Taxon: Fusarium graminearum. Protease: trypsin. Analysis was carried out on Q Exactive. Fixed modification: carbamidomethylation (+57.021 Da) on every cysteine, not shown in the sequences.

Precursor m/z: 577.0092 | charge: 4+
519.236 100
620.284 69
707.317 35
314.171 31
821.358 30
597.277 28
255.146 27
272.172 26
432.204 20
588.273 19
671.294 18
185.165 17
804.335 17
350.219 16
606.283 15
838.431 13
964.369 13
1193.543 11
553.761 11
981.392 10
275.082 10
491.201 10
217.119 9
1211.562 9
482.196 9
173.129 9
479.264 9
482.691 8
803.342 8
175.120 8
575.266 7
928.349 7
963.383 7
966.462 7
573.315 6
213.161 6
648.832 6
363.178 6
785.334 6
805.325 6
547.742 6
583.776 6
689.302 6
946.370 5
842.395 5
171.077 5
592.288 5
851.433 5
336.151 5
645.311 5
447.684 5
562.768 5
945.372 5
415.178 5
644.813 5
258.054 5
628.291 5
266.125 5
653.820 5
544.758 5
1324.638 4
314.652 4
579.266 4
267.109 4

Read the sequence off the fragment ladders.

A precursor at m/z 577.0092 with charge 4+ means a neutral mass of 2304.008 Da.

For the y series, read from the C-terminus and start from water plus a proton (19.018):
y1 175.120: +156.102 = R
y2 272.172: +97.052 = P
y3 432.204: +160.032 = C(+57.02)
y4 519.236: +87.032 = S
y5 620.284: +101.048 = T
y6 707.317: +87.033 = S
y7 821.358: +114.041 = N
y8 981.392: +160.034 = C(+57.02)
Final y -> MH+: 1323.62 = residues left unassigned

b ions, from the N-terminus, starting at a proton (1.007):
b2 213.161: +212.154 = tentatively L/I + V, order unknown
b3 350.219: +137.058 = H
b4 479.264: +129.045 = E
b ion 851.433: +372.169 = a mass that would fit W + W
b ion 966.462: +115.029 = D
b ion 1211.562: +245.100 = tentatively M + N, order unknown
b ion 1324.638: +113.076 = L/I

From these steps alone: <212.154>HE<372.169>D<245.100>LCNSTSCPR. Each L may be isoleucine.

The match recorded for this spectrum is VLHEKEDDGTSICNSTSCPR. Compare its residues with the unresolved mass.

Gap 212.154 -> VL (212.152)
Gap 372.169 -> KED (372.164)
Gap 245.100 -> GTS (245.101)
The whole peptide comes to 2304.011 Da, against 2304.008 measured.

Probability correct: 99%
Peak labels:
175.120: y1
185.165: a2
213.161: b2
255.146: y2-NH3
267.109: int HE
272.172: y2
275.082: int CN
350.219: b3
415.178: y3-NH3
432.204: y3
479.264: b4
482.196: y8-H2O++
482.691: y8-NH3++
491.201: y8++
519.236: y4
547.742: y9++
553.761: b10-H2O++
562.768: b10++
597.277: b11-H2O++
606.283: b11++
620.284: y5
653.820: b12-H2O++
689.302: y6-H2O
707.317: y6
803.342: y7-H2O
804.335: y7-NH3
821.358: y7
851.433: b7
963.383: y8-H2O
964.369: y8-NH3
966.462: b8
981.392: y8
1193.543: b11-H2O
1211.562: b11
1324.638: b12